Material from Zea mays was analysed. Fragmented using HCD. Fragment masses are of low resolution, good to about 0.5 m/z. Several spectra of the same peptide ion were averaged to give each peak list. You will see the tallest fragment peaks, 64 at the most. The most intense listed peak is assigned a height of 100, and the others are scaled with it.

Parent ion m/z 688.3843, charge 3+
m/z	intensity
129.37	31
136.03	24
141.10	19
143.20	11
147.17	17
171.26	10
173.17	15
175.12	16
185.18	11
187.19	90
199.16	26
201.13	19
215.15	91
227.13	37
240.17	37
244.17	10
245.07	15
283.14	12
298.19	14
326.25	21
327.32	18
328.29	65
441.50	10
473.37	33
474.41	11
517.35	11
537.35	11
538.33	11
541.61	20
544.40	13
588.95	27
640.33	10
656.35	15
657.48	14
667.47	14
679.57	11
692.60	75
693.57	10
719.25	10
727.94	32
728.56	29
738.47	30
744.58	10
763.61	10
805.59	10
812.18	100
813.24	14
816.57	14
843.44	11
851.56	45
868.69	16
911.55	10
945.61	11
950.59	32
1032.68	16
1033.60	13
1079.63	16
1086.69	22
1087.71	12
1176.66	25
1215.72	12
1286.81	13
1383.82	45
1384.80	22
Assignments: 147.17 is y1 +K | 473.37 is y4 +PTK | 544.40 is y5 +A | 657.48 is y6 +L | 728.56 is y7 +A | 843.44 is y8 +D | 1086.69 is y11 +GDA | 1215.72 is y12 +E | 1286.81 is y13 +A | 1383.82 is y14 +P | 692.60 is y14++ | 727.94 is y15++ +A | 763.61 is y16++ +A | 812.18 is y17++ +P | 868.69 is y18++ +L | 215.15 is b2 +TL | 328.29 is b3 +L | 441.50 is b4 +L | 538.33 is b5 +P | 187.19 is a2 | 474.41 is y4 isotope | 1087.71 is y11 isotope | 1384.80 is y14 isotope
Best candidate: TLLLPAAPAEGDADALAPTKK
Estimated probability: 0.99
Modified residues: none
Matched intensity: 51%
Order taken from the database: T1-L2, G11-A13, P18-K20